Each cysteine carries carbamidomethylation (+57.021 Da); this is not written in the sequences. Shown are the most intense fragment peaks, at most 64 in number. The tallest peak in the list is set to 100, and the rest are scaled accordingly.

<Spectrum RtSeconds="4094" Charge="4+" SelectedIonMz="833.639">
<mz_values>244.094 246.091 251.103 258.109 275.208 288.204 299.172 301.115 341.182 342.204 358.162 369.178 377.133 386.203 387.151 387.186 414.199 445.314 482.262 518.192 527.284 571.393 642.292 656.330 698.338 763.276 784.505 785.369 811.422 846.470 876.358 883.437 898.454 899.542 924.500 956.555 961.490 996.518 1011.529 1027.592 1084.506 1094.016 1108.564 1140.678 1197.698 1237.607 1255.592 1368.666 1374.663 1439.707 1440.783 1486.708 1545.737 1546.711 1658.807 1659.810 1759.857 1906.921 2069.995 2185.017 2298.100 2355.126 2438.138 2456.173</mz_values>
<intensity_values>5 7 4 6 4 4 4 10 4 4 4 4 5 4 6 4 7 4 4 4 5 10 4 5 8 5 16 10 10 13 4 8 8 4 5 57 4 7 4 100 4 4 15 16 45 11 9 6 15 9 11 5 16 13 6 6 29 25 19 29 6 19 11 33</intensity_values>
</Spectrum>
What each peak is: {"b(3)": 258.11, "y(2)": 275.21, "GNE internal": 301.12, "MMN internal": 377.13, "NITG internal": 386.20, "b(4)": 387.15, "TGID internal": 387.19, "NEGL internal": 414.20, "y(4)": 445.31, "b(5)": 518.19, "b(7)": 763.28, "y(8)": 846.47, "b(8)": 876.36, "y(9)": 961.49, "y(19)-NH3^2": 1084.51, "y(10)": 1108.56, "y(11)": 1237.61, "y(12)": 1374.66, "y(14)": 1545.74, "y(15)": 1658.81, "y(15) 13C": 1659.81, "y(16)": 1759.86, "y(17)": 1906.92, "y(18)": 2070.00, "y(19)": 2185.02, "y(20)": 2298.10, "y(21)": 2355.13, "y(22)": 2456.17}
Putative peptide: ADAEMMNITGIDYFTLGNHEFDTGNEGLKK (99%)
PTMs: none
Formula: C144H219N37O50S2
Matched intensity: 42%
Cleavages seen: 20 of 29
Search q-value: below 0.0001
Residues the ladder does not order: A1-A3, M6-N7, G17-N18, T23-E26, G27-L28
Likely co-fragmented peptide: LLDQGIAGDNVGLLLR, 2+, precursor 833.98. Ions: y(2) 288.20, b(3) 342.20, b(5) 527.28, y(5) 571.39, y(7) 784.51, y(9) 956.56, y(10) 1027.59, y(11) 1140.68, y(12) 1197.70, y(14) 1440.78

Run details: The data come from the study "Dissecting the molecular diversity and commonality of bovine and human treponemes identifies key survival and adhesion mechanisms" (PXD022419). Experimental condition: organism: Treponema phagedenis; material: cell pellet. Enzymatic digestion was performed using trypsin. The mass spectrometer used for acquisition was Q Exactive.